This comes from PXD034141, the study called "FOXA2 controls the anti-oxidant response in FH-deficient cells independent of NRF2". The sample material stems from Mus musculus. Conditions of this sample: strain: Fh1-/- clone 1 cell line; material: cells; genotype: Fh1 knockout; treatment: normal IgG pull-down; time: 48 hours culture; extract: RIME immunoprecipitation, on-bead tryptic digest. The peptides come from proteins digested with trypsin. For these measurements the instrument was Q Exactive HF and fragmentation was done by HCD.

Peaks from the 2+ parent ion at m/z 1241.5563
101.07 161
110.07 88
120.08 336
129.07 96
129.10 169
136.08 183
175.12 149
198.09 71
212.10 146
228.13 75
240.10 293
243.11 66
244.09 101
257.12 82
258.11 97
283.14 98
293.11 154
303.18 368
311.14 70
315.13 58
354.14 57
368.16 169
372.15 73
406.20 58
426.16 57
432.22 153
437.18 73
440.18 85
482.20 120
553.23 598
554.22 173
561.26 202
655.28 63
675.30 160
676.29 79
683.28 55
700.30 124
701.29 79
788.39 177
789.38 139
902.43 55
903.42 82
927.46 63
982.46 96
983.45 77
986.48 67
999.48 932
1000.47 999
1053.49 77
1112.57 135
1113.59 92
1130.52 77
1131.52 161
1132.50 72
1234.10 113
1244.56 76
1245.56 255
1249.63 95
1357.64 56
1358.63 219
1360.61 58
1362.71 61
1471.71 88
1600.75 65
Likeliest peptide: EQQNAFYEILNMPN[Deamidated]LNEEQR with an M+1 precursor, medium, 80%; else another sequence or form, very low, 20%
Measured neutral mass: 2481.098 Da (M+1 peak)
Fragment ions: 101.07 = imm(Q); 120.08 = imm(F); 136.08 = imm(Y); 175.12 = y1; 228.13 = internal LN; 240.10 = b2-H2O; 243.11 = internal QN; 244.09 = internal NE; 257.12 = internal QQ; 258.11 = b2; 283.14 = internal FY-CO; 293.11 = internal YE; 303.18 = y2; 311.14 = internal FY; 368.16 = b3-H2O; 406.20 = internal YEI; 432.22 = y3; 440.18 = internal FYE; 482.20 = b4-H2O; 553.23 = b5-H2O; 554.22 = b5-NH3; 561.26 = y4; 675.30 = y5; 700.30 = b6-H2O; 701.29 = b6-NH3; 788.39 = y6; 903.42 = y7; 982.46 = y8-H2O; 983.45 = y8-NH3; 1000.47 = y8; 1131.52 = y9; 1245.56 = y10; 1358.63 = y11; 1471.71 = y12; 1600.75 = y13